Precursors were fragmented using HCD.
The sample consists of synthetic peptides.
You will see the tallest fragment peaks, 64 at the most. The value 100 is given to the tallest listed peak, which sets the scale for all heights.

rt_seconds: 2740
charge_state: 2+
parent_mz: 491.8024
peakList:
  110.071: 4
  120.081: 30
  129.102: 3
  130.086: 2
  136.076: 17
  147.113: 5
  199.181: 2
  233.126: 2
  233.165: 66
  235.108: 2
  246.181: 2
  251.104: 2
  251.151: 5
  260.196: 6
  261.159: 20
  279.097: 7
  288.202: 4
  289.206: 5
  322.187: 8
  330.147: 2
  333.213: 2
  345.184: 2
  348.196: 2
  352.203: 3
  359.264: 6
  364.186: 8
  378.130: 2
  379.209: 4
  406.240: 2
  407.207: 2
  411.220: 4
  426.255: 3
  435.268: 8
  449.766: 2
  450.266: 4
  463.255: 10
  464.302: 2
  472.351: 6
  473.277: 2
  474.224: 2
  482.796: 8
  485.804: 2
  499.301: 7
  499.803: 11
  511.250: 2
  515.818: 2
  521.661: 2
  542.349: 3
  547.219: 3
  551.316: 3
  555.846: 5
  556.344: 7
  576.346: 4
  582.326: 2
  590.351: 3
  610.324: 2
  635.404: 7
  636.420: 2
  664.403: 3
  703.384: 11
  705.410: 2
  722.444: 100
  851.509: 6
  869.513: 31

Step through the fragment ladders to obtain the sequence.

Precursor at m/z 491.8024 and 2+, hence neutral mass 981.590 Da.

y series, read from the C-terminus, beginning at water plus a proton (19.018):
y1 147.113: +128.095 = K
y2 260.196: +113.083 = L/I
y3 359.264: +99.068 = V
y4 472.351: +113.087 = L/I
y5 635.404: +163.053 = Y
y6 722.444: +87.040 = S
y7 869.513: +147.069 = F
Between the last y ion and the whole peptide (MH+): 113.08 = L/I

b-ion series, N-terminus onward, starting at 1.007 (a proton):
b2 261.159: +260.152 = a gap, perhaps F + L/I
b3 348.196: +87.037 = S
b4 511.250: +163.054 = Y

The peptide that matches is LFSYIVIK, with a calculated mass of 981.590 Da. The ladders do not distinguish L from I.

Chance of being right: 0.99
Identified fragments: Imm-F = 120.081, y1-H2O = 129.102, y1-NH3 = 130.086, Imm-Y = 136.076, y1 = 147.113, a2 = 233.165, int(FS) = 235.108, int(SY) = 251.104, y2 = 260.196, b2 = 261.159, b3 = 348.196, y3 = 359.264, int(SYI) = 364.186, y7-H2O++ = 426.255, y7++ = 435.268, int(SYIV) = 463.255, y4 = 472.351, p-H2O++ = 482.796, b4 = 511.250, y5 = 635.404, b6-H2O = 705.410, y6 = 722.444, y7-H2O = 851.509, y7 = 869.513